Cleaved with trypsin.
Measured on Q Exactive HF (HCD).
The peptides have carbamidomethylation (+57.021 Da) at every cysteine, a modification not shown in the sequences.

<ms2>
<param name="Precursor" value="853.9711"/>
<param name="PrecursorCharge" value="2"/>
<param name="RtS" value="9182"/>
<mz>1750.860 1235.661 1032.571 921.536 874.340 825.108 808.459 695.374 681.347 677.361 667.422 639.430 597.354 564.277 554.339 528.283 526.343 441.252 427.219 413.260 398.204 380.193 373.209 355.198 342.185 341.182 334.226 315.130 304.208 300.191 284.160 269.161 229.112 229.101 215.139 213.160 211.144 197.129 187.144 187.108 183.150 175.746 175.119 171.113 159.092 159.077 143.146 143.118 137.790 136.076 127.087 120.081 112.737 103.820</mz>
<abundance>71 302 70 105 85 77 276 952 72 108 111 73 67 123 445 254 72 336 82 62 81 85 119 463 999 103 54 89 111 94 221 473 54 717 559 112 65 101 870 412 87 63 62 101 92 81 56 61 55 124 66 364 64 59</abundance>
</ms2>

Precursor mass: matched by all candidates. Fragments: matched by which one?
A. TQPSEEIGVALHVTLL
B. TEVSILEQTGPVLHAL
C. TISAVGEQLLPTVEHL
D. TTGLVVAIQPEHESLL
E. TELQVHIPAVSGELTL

C, peptide TISAVGEQLLPTVEHL.

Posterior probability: 0.99
Matched peaks:
y6	695.37
a2	187.14
b2	215.14
y2	269.16
b4-H2O	355.20
y11	1235.66
y7	808.46
b3-H2O	284.16
internal PTVEH	564.28
b4	373.21
y6-H2O	677.36
y8	921.54
internal AV	171.11
b2-H2O	197.13
internal GEQ	315.13
internal LP-CO	183.15
y3-H2O	380.19
internal PTVE	427.22
y3	398.20
internal SA	159.08
y9-NH3	1032.57
internal LP	211.14
internal AV-CO	143.12